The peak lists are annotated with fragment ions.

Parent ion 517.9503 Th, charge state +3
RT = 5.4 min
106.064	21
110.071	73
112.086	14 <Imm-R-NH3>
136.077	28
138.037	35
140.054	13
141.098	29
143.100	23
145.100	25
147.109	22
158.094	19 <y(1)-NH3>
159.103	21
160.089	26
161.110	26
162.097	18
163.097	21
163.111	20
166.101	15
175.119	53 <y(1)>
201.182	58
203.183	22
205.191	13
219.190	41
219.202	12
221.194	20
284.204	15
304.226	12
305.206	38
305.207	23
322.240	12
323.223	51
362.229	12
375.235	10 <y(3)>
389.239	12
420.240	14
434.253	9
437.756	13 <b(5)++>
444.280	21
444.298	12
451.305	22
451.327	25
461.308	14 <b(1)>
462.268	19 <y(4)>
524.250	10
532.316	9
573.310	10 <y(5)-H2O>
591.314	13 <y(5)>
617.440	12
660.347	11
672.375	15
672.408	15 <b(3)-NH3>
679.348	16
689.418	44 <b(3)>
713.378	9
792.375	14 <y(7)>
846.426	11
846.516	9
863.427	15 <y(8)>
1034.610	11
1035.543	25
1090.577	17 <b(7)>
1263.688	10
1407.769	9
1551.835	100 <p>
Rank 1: [iTRAQ8plex]-RLDANSESSIR
Est. probability: 99%
Not ruled out: none in contention
Mods: an iTRAQ 8-plex tag on the N-terminus | Molecular formula: C56[13C]7H110N21[15N]O23 | Precursor mass error: -1.8 ppm | Backbone bonds with an ion: 8 of 10 | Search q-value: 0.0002 | Observed mass: 1550.829 Da | Order not shown by the fragments: L2-D3, S9-I10

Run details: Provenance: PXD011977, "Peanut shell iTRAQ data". The sample was sourced from Arachis hypogaea. Experimental condition: run type: fraction series; material: shell; extract: high-pH reversed-phase peptide fraction; itraq channels: mixed treatment conditions. Digested with trypsin. MS used: TripleTOF 5600.